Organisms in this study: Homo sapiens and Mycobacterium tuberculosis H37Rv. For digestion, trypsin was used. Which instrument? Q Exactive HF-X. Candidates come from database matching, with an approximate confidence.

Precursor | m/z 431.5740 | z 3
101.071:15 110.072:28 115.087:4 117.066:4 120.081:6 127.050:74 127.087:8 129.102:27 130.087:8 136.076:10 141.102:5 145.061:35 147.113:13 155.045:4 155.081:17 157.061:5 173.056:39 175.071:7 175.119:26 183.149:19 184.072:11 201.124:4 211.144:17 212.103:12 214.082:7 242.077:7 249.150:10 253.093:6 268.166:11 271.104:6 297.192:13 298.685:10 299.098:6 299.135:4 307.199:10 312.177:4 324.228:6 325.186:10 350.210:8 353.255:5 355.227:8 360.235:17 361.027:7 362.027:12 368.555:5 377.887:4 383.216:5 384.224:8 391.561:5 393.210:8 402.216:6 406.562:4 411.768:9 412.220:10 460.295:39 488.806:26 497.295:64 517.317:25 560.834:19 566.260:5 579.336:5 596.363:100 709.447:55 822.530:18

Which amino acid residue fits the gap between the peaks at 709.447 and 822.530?
The gap amounts to 113.083; the matching residue is leucine or isoleucine (L/I) at residue mass 113.084.

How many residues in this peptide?
Peptide length = 12 residues.

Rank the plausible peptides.
GDSGGPLIVHK[+57.0215]R
P(correct): 90%

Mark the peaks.
y4+ 596.363
y3+ 497.295
y5+ 709.447
b2+ 173.056
y7++ 460.295
a2+ 145.061
Imm-H 110.072
y8++ 488.806
y1+ 175.119
y9++ 517.317
internal PL-CO 183.149
y10++ 560.834
y6+ 822.530
internal GP 155.081
y2+ 360.235
internal PL 211.144
internal GGP 212.103
internal GPL 268.166
y4++ 298.685
internal GGPL 325.186
y3++ 249.150
y6++ 411.768
y5++ 355.227
internal GP-CO 127.087
b3-H2O+ 242.077
b4-H2O+ 299.098
internal PLI 324.228
b7-H2O+ 566.260
y4-NH3+ 579.336
b2-H2O+ 155.045
internal SGGP 299.135

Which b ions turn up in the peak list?
b2.

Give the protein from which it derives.
Complement factor B (CFB, P00751, Homo sapiens), residues 697 to 708.

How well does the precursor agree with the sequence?
Since the calculated m/z is 431.5738, the error works out to +0.4 ppm.

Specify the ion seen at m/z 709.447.
m/z 709.447 is labelled y5+, which refers to the last 5 residues (IVHKR), charge 1+.